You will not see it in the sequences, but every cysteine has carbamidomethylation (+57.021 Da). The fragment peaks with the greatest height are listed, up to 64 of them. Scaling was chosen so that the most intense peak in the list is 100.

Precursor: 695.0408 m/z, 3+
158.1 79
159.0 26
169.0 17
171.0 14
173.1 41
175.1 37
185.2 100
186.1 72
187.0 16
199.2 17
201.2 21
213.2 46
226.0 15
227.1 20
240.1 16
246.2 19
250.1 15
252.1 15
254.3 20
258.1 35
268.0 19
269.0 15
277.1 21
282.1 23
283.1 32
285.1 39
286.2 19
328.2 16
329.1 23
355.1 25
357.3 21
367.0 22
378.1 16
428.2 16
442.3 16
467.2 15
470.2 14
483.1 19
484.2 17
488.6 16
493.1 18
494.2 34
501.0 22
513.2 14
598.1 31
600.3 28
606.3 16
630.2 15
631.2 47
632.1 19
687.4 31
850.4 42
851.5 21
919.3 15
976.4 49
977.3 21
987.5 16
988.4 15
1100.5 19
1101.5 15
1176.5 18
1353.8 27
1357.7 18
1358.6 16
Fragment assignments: 158.1 [a2], 159.0 [imm(W)], 169.0 [b2-NH3], 173.1 [y3++], 175.1 [y1], 246.2 [y2], 252.1 [y5++], 268.0 [b3-NH3], 285.1 [b3], 328.2 [y3-NH3], 494.2 [y9++], 600.3 [y6], 606.3 [y11-H2O++], 687.4 [y7], 850.4 [y8], 851.5 [y8 13C], 919.3 [b17++], 987.5 [y9], 1100.5 [y10], 1101.5 [y10 13C], 1357.7 [y12], 1358.6 [y12 13C]
Proposed peptide: NAVWAAIKELHYSPSAVAR, probability 99%
Chemical formula: C95H147N27O26
Calculated mass: 2082.1011 Da
Error: -0.2 ppm
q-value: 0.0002
Protein match: HTH-type transcriptional repressor PurR (purR, P0ACP8)
Position in protein: 34-52
Species: Escherichia coli
Precursor neutral mass: 2082.101 Da
Residues the ladder does not order: N1-V3, W4-I7, K8-E9, S15-A16

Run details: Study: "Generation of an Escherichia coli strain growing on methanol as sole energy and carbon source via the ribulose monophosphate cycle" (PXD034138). The sample derives from Escherichia coli. Cleavage enzyme: trypsin. Acquisition was done on Orbitrap Fusion Lumos. Low-resolution MS/MS; allow 0.5 m/z on fragment masses.